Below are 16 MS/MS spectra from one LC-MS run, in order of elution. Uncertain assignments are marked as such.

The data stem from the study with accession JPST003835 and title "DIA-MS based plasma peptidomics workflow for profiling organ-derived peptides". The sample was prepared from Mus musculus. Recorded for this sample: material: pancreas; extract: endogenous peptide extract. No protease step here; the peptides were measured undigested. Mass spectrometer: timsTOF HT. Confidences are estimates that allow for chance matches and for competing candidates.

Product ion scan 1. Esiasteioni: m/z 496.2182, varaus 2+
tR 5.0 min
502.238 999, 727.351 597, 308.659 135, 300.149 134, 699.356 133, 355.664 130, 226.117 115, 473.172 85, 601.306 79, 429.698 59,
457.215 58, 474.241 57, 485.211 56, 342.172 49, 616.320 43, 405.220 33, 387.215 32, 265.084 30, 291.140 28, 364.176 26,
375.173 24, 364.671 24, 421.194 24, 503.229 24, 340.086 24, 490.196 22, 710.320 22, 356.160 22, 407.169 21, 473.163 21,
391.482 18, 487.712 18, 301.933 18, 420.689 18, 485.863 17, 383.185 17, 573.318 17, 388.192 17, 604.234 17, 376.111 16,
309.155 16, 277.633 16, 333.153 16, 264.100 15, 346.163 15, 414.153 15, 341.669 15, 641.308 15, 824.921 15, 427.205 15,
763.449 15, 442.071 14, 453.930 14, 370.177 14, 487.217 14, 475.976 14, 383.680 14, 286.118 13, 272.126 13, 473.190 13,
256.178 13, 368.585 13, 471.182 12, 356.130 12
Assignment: RSGSNPQMD - high
Interpreted peaks: 265.084: y(2) | 490.196: y(4) | 604.234: y(5) | 388.192: b(4) | 502.238: b(5) | 300.149: b(6) 2+ | 727.351: b(7) | 364.176: b(7) 2+ | 429.698: b(8) 2+ | 376.111: y(3)-NH3 | 473.172: y(4)-NH3 | 370.177: b(4)-H2O | 485.211: b(5)-NH3 | 291.140: b(6)-H2O 2+ | 710.320: b(7)-NH3 | 355.664: b(7)-NH3 2+ | 420.689: b(8)-H2O 2+ | 474.241: a(5) | 699.356: a(7) | 487.217: precursor-H2O 2+ | 487.712: precursor-NH3 2+ | 226.117: internal-PQ

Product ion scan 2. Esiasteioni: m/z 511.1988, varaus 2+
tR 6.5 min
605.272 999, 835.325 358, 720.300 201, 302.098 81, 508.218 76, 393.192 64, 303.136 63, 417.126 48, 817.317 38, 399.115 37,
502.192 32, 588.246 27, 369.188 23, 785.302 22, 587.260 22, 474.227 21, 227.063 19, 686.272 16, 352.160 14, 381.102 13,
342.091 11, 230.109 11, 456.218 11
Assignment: GEDDPDRSM - high
Interpreted peaks: 393.192: y(3) | 508.218: y(4) | 605.272: y(5) | 303.136: y(5) 2+ | 720.300: y(6) | 835.325: y(7) | 302.098: b(3) | 417.126: b(4) | 785.302: b(7) | 587.260: y(5)-H2O | 588.246: y(5)-NH3 | 817.317: y(7)-H2O | 399.115: b(4)-H2O | 502.192: precursor-H2O 2+ | 369.188: internal-PDR | 456.218: internal-PDRS

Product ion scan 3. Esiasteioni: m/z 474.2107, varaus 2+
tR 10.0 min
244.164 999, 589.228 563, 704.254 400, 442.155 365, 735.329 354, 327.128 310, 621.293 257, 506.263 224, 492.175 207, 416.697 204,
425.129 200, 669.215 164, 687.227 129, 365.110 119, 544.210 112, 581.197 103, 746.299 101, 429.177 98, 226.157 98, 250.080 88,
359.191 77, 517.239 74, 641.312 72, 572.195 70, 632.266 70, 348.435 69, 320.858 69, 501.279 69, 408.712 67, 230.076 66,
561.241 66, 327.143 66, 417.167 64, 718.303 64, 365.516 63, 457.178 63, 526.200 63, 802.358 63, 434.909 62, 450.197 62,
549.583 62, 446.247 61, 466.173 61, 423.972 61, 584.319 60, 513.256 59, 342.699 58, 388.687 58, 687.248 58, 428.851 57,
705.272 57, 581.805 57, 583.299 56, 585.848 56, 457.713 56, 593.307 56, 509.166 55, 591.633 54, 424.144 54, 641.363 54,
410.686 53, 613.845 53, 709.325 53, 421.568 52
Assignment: DPNDFDPK - high
Interpreted peaks: 244.164: y(2) | 359.191: y(3) | 506.263: y(4) | 621.293: y(5) | 735.329: y(6) | 416.697: y(7) 2+ | 327.128: b(3) | 442.155: b(4) | 589.228: b(5) | 704.254: b(6) | 226.157: y(2)-H2O | 718.303: y(6)-NH3 | 424.144: b(4)-H2O | 425.129: b(4)-NH3 | 572.195: b(5)-NH3 | 687.227: b(6)-NH3 | 230.076: internal-ND | 492.175: internal-NDFD

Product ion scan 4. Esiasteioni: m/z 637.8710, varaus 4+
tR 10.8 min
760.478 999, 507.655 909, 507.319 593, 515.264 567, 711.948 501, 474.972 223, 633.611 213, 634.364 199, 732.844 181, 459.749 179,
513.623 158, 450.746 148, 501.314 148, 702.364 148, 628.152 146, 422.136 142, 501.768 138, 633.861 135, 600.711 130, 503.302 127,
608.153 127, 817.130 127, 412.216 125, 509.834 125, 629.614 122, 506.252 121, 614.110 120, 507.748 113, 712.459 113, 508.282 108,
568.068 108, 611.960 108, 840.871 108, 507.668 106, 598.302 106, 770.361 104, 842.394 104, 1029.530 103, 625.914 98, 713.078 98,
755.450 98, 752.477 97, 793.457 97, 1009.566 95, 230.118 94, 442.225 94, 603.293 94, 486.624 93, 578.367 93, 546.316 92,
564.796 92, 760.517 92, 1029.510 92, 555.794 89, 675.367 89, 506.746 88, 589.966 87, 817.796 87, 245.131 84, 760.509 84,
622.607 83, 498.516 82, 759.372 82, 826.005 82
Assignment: VADKKEETQPPVALKKEGIRRVG - low
Interpreted peaks: 578.367: y(10) 2+ | 711.948: y(13) 2+ | 474.972: y(13) 3+ | 760.478: y(14) 2+ | 507.319: y(14) 3+ | 793.457: y(21) 3+ | 817.130: y(22) 3+ | 1029.530: b(9) | 515.264: b(9) 2+ | 442.225: b(8)-H2O 2+ | 506.252: b(9)-H2O 2+ | 506.746: b(9)-NH3 2+ | 633.611: precursor-NH3 4+ | 507.655: y(14) 3+ 13C | 633.861: precursor-NH3 4+ 13C

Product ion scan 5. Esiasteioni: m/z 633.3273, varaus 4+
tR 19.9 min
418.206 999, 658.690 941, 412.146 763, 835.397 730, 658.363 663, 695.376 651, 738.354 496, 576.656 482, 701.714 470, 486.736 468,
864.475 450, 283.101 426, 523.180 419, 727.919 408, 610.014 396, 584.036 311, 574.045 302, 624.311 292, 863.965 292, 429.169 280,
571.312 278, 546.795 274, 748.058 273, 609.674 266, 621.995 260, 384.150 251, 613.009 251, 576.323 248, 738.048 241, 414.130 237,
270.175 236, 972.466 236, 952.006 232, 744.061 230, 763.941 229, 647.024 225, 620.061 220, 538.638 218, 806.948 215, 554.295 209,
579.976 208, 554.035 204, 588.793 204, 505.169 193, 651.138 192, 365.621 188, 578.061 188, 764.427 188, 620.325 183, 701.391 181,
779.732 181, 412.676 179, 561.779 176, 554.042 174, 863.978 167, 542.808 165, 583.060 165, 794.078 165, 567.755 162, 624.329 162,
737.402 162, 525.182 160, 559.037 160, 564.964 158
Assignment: EGNEQFVNSAKIIKHPNFNSRT - fairly high
Interpreted peaks: 624.311: y(5) | 738.354: y(6) | 835.397: y(7) | 418.206: y(7) 2+ | 972.466: y(8) | 486.736: y(8) 2+ | 727.919: y(12) 2+ | 806.948: y(14) 2+ | 863.965: y(15) 2+ | 576.323: y(15) 3+ | 658.363: y(17) 3+ | 744.061: y(19) 3+ | 283.101: b(3)-H2O | 412.146: b(4)-H2O | 576.656: y(15) 3+ 13C

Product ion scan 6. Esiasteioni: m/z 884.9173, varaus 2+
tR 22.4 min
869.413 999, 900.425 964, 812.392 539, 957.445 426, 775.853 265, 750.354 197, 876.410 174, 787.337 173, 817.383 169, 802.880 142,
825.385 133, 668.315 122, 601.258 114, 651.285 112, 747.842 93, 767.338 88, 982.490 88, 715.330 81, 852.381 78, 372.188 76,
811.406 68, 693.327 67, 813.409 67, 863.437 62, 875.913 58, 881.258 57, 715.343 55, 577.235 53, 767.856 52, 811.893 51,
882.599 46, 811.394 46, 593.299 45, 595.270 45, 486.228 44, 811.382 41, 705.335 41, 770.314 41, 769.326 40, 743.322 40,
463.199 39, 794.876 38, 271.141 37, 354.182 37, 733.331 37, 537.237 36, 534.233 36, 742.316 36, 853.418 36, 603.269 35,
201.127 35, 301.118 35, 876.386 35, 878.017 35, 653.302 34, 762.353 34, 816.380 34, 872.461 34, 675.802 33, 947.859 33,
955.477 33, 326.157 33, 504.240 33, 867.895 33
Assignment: KDQNDWIGPPNNNGVT - high
Interpreted peaks: 504.240: y(5) | 715.343: y(7) | 812.392: y(8) | 869.413: y(9) | 982.490: y(10) | 372.188: b(3) | 486.228: b(4) | 601.258: b(5) | 787.337: b(6) | 900.425: b(7) | 957.445: b(8) | 775.853: b(14) 2+ | 825.385: b(15) 2+ | 201.127: y(2)-H2O | 852.381: y(9)-NH3 | 354.182: b(3)-H2O | 769.326: b(6)-H2O | 770.314: b(6)-NH3 | 767.338: b(14)-NH3 2+ | 816.380: b(15)-H2O 2+ | 875.913: precursor-H2O 2+ | 876.410: precursor-NH3 2+ | 271.141: internal-NGV

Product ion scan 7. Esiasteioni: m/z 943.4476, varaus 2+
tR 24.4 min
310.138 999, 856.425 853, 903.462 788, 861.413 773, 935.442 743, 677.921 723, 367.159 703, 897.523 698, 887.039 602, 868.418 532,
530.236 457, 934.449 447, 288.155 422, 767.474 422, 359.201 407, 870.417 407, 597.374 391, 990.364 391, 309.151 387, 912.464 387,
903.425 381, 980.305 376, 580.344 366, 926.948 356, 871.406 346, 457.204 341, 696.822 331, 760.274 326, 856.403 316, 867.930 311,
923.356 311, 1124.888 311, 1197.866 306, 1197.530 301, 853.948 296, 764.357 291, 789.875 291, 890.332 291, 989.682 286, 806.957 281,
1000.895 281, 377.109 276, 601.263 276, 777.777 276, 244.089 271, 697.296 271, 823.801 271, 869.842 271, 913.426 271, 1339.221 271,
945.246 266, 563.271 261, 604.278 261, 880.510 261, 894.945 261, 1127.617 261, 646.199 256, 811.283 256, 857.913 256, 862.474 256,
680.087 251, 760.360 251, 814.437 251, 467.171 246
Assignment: AIKNLGGLETEDDYGYQ - fairly high
Interpreted peaks: 310.138: y(2) | 367.159: y(3) | 760.274: y(6) | 990.364: y(8) | 597.374: b(6) | 767.474: b(8) | 760.360: b(14) 2+ | 580.344: b(6)-NH3

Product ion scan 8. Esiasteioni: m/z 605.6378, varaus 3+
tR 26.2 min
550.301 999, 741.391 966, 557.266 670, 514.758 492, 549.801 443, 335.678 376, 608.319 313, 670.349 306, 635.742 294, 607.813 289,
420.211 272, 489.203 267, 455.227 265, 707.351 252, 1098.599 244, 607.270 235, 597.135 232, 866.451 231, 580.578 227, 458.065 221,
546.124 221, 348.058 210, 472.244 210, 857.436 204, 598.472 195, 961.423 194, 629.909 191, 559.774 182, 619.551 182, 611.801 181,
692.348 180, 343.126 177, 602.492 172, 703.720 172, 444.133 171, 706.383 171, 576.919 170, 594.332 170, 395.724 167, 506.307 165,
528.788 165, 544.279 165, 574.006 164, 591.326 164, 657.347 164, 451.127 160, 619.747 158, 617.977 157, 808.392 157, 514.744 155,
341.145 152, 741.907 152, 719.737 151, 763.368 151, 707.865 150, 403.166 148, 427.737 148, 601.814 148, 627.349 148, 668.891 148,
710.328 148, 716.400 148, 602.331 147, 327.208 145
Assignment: ISNSAEDPFIAIHADSK - fairly high
Interpreted peaks: 420.211: y(4) | 557.266: y(5) | 670.349: y(6) | 335.678: y(6) 2+ | 741.391: y(7) | 427.737: y(8) 2+ | 1098.599: y(10) | 549.801: y(10) 2+ | 707.351: y(13) 2+ | 961.423: b(9) | 455.227: b(5)-H2O

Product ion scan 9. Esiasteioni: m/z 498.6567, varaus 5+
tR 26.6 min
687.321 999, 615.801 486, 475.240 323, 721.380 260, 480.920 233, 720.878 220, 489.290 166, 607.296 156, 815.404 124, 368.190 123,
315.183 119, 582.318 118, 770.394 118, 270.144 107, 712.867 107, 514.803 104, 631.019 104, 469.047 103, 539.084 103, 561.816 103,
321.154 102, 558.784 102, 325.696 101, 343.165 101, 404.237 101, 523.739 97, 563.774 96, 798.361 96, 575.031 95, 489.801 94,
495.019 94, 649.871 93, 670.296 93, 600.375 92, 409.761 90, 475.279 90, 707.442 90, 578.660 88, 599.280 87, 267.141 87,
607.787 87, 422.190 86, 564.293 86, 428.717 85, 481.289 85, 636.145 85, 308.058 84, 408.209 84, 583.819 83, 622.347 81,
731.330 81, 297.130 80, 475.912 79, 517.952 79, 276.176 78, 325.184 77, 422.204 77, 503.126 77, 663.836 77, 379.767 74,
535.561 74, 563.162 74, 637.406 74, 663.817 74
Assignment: EKQAQYLGMPINGPFKPDHYR - fairly high
Interpreted peaks: 475.240: y(3) | 687.321: y(5) | 815.404: y(6) | 408.209: y(6) 2+ | 558.784: y(9) 2+ | 615.801: y(10) 2+ | 720.878: y(12) 2+ | 480.920: y(12) 3+ | 321.154: y(2)-NH3 | 670.296: y(5)-NH3 | 607.296: y(10)-NH3 2+ | 663.836: y(11)-NH3 2+ | 368.190: b(3)-H2O | 731.330: b(6)-NH3 | 325.184: internal-PIN | 721.380: y(12) 2+ 13C

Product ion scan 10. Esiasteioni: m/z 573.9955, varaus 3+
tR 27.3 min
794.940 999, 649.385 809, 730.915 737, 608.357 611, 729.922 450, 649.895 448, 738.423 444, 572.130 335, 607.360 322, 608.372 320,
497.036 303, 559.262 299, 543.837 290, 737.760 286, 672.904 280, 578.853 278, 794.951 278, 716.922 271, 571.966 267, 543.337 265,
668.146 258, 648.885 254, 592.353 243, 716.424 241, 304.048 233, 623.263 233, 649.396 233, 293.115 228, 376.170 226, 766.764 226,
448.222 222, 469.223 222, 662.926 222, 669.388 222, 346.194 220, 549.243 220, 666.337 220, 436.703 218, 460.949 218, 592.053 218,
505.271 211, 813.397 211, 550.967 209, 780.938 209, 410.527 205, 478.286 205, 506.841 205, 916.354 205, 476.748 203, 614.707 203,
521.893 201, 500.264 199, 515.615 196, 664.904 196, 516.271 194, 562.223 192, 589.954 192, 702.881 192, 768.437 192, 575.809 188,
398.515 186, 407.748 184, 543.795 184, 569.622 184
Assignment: MLMPKKNRIAIYEL - fairly high
Interpreted peaks: 672.904: y(11) 2+ | 738.423: y(12) 2+ | 376.170: b(3) | 648.885: b(11) 2+ | 794.940: b(13) 2+

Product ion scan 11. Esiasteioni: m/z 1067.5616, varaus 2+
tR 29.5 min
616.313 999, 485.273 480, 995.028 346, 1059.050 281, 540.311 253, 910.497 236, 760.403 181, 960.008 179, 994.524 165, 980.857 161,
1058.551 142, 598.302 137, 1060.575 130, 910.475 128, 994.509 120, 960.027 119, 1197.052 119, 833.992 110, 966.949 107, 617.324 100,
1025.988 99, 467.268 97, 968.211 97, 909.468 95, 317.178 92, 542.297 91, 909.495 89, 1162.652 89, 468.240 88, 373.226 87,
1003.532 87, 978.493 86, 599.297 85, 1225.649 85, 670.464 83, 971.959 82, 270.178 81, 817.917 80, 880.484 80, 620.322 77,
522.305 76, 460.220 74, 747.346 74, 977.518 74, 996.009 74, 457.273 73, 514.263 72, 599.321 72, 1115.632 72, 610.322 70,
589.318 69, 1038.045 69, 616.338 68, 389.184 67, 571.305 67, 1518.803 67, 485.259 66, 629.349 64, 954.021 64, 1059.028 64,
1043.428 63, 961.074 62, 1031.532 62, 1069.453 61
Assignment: SQVGLMP(ox)GSVGPVGPRGPQGLQ - fairly high
Interpreted peaks: 317.178: y(3) | 542.297: y(5) | 599.321: y(6) | 909.495: y(9) | 1162.652: y(12) | 1518.803: y(16) | 910.475: y(19) 2+ | 960.008: y(20) 2+ | 485.273: b(5) | 616.313: b(6) | 909.468: b(19) 2+ | 994.524: b(21) 2+ | 467.268: b(5)-H2O | 468.240: b(5)-NH3 | 598.302: b(6)-H2O | 599.297: b(6)-NH3 | 1058.551: precursor-H2O 2+ | 1059.050: precursor-NH3 2+ | 995.028: b(21) 2+ 13C

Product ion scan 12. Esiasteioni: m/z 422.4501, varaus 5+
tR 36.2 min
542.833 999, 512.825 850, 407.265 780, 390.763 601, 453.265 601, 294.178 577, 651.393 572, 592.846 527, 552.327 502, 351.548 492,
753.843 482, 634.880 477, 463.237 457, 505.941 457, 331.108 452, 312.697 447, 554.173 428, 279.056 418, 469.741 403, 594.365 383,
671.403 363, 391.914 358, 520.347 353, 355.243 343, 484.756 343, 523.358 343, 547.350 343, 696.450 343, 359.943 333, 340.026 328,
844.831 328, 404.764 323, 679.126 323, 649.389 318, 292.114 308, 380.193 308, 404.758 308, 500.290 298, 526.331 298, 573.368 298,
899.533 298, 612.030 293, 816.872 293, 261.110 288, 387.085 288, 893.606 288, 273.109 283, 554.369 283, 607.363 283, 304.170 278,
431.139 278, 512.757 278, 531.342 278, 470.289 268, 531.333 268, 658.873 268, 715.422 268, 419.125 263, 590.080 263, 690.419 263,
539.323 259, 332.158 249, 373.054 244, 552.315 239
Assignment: MLMPKKNRIAIYELLFK - fairly high
Interpreted peaks: 294.178: y(2) | 407.265: y(3) | 520.347: y(4) | 649.389: y(5) | 690.419: y(11) 2+ | 500.290: b(8) 2+

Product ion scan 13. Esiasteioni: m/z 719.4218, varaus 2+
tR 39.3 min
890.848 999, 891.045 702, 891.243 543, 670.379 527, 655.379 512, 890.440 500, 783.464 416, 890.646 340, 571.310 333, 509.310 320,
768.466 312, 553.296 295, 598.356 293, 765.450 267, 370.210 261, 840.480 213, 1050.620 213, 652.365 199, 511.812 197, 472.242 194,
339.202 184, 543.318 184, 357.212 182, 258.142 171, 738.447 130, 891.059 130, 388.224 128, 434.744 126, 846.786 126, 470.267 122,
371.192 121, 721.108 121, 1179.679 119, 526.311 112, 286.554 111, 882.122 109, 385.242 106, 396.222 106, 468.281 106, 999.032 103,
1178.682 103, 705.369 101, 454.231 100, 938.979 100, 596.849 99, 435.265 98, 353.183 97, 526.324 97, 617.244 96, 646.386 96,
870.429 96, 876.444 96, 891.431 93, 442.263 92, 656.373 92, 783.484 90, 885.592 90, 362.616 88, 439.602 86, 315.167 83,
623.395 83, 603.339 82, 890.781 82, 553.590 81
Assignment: EKVDVVLGPIQLQ - high
Interpreted peaks: 388.224: y(3) | 598.356: y(5) | 655.379: y(6) | 768.466: y(7) | 258.142: b(2) | 357.212: b(3) | 472.242: b(4) | 571.310: b(5) | 670.379: b(6) | 783.464: b(7) | 840.480: b(8) | 1050.620: b(10) | 1178.682: b(11) | 646.386: b(12) 2+ | 370.210: y(3)-H2O | 371.192: y(3)-NH3 | 339.202: b(3)-H2O | 454.231: b(4)-H2O | 553.296: b(5)-H2O | 652.365: b(6)-H2O | 765.450: b(7)-H2O | 543.318: a(5) | 396.222: internal-GPIQ | 442.263: internal-KVDV | 1179.679: b(11) 13C

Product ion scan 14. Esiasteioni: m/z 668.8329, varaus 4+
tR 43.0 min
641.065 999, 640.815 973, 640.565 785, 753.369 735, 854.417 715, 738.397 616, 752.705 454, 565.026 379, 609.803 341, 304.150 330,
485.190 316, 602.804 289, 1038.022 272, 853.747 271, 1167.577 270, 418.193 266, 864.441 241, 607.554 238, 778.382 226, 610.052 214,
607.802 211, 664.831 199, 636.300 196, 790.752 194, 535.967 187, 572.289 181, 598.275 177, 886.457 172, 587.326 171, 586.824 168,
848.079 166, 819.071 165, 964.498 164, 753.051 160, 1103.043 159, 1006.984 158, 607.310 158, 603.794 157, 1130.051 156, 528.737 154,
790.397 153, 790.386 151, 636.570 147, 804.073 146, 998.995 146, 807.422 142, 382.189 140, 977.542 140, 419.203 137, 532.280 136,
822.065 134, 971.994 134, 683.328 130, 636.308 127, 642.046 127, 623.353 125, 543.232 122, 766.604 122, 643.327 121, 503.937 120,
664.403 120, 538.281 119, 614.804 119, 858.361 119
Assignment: LPEEEFTVDHPFIFFIRHNPTS - fairly high
Interpreted peaks: 304.150: y(3) | 418.193: y(4) | 738.397: y(12) 2+ | 538.281: y(13) 3+ | 864.441: y(14) 2+ | 964.498: y(16) 2+ | 643.327: y(16) 3+ | 1038.022: y(17) 2+ | 778.382: y(19) 3+ | 853.747: y(21) 3+ | 640.565: y(21) 4+ | 598.275: b(5) | 790.397: b(19) 3+ | 807.422: y(7)-NH3 | 640.815: y(21) 4+ 13C | 641.065: y(21) 4+ 13C2

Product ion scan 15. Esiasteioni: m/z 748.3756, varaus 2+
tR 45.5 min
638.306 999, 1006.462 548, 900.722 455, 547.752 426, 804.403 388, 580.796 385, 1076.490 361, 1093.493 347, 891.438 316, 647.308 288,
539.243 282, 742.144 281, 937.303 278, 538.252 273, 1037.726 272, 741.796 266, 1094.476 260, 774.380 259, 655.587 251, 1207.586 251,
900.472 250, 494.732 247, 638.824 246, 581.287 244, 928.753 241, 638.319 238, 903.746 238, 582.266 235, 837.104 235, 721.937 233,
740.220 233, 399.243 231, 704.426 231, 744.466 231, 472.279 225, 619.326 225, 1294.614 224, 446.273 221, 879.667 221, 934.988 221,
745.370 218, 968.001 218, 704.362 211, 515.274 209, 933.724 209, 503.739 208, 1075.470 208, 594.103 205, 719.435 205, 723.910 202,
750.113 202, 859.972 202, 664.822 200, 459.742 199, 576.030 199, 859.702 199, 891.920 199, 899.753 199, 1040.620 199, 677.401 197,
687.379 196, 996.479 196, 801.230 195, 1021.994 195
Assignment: KGIFGDWSDSISAL - fairly high
Interpreted peaks: 446.273: b(4) | 804.403: b(7) | 891.438: b(8) | 1006.462: b(9) | 503.739: b(9) 2+ | 1093.493: b(10) | 647.308: b(12) 2+ | 472.279: y(5)-H2O | 494.732: b(9)-H2O 2+ | 638.306: b(12)-H2O 2+

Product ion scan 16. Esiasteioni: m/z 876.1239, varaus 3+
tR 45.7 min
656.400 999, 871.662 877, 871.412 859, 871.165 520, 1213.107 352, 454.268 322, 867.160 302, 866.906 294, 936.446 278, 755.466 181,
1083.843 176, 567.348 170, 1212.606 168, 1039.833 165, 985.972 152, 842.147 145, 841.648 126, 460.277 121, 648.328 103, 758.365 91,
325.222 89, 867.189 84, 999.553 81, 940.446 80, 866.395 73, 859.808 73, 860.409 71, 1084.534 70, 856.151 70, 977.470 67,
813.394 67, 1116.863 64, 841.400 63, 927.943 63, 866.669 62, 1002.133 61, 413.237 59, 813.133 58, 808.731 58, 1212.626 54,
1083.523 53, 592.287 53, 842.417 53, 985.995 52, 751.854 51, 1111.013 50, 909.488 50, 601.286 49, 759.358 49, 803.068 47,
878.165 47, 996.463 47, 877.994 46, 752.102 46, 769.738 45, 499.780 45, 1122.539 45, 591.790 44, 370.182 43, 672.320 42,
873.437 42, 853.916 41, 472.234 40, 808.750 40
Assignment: DKLDGNELDLSLSDLNEVPVKELA - fairly high
Interpreted peaks: 460.277: y(4) | 656.400: y(6) | 755.466: y(7) | 499.780: y(9) 2+ | 472.234: b(4) | 758.365: b(14) 2+ | 936.446: b(17) 2+ | 985.972: b(18) 2+ | 1212.606: b(22) 2+ | 591.790: b(11)-H2O 2+ | 592.287: b(11)-NH3 2+ | 648.328: b(12)-H2O 2+ | 927.943: b(17)-NH3 2+ | 977.470: b(18)-NH3 2+ | 325.222: internal-PVK | 454.268: internal-PVKE | 567.348: internal-PVKEL | 1213.107: b(22) 2+ 13C